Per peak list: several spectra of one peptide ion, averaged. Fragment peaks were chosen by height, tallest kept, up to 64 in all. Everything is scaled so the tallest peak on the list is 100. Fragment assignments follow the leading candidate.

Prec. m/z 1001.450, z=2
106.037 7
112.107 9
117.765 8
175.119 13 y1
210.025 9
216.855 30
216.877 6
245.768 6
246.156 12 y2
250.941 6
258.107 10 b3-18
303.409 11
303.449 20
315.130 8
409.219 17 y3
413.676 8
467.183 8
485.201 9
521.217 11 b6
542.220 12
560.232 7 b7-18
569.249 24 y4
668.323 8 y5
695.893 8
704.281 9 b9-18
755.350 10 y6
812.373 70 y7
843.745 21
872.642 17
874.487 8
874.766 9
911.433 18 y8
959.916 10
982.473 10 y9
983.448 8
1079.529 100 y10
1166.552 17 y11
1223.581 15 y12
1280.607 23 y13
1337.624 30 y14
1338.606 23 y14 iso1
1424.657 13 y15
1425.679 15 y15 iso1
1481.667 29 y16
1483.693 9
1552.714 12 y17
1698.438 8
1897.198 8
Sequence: STSSSAGSGGGSPAVGSVC[Carbamidomethyl]YAR, 0.99
Chemical formula: C79H128N26O33S
Bonds covered: 17 of 21

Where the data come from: The sample was obtained from Escherichia coli. The fragments were produced by HCD.